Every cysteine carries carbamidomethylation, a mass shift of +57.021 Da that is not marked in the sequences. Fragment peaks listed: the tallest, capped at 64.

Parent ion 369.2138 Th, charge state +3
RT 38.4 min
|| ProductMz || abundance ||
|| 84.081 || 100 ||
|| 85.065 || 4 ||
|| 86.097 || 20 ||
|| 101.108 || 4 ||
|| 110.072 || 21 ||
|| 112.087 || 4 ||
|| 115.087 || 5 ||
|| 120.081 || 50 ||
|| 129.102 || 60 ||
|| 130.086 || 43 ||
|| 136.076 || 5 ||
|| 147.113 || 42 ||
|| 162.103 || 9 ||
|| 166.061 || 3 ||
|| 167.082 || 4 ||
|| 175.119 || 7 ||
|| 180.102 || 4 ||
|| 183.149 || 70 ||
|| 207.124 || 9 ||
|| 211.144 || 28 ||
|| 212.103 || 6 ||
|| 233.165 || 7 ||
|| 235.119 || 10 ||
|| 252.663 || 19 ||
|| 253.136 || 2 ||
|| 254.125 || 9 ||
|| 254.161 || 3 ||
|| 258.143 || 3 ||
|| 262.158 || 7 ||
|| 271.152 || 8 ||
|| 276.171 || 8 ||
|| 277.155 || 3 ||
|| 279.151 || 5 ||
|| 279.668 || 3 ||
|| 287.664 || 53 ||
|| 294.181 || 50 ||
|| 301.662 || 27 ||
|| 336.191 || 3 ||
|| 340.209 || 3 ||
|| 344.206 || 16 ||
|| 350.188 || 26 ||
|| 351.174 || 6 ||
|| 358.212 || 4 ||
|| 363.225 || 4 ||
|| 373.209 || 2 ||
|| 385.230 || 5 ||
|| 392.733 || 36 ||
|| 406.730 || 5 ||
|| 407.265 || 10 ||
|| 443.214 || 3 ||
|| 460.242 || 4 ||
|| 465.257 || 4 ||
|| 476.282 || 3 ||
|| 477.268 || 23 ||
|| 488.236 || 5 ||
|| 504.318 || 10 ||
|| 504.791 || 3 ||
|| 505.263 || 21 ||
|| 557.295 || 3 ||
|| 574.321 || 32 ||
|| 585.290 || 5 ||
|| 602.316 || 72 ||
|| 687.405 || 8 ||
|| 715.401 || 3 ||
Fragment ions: 147.113 = y1 +K; 294.181 = y2 +F; 407.265 = y3 +I; 504.318 = y4 +P; 252.663 = y4 2+; 504.791 = y8 2+; 212.103 = b2 +PN; 465.257 = b4 +RP; 602.316 = b5 +H; 301.662 = b5 2+; 350.188 = b6 2+ +P; 406.730 = b7 2+ +I; 129.102 = y1-H2O; 130.086 = y1-NH3; 276.171 = y2-H2O; 277.155 = y2-NH3; 351.174 = b3-NH3; 585.290 = b5-NH3; 340.209 = a3; 574.321 = a5; 183.149 = int(PI-CO); 207.124 = int(PH-CO); 211.144 = int(PI); 235.119 = int(PH); 254.161 = int(RP); 271.152 = int(NR); 358.212 = int(PIF); 505.263 = int(NRPH); 84.081 = imm. K-NH3; 86.097 = imm. L/I; 101.108 = imm. K; 110.072 = imm. H; 112.087 = imm. R-NH3; 120.081 = imm. F
First choice: PNRPHPIFK [confident]
Elemental formula: C52H80N16O11
Error: +0.3 ppm
Bond coverage: 7 of 8
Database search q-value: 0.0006
Source protein: CTP synthase (pyrG, P65923)
Organism: Staphylococcus aureus

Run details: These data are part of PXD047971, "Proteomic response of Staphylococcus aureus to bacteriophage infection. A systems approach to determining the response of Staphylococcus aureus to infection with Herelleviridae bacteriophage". Sample from Staphylococcus aureus. Sample details: strain: SA191REV (sequence type 239); material: cells; medium: LB. Proteins were subjected to digestion with trypsin. The mass spectrometer was Q Exactive HF.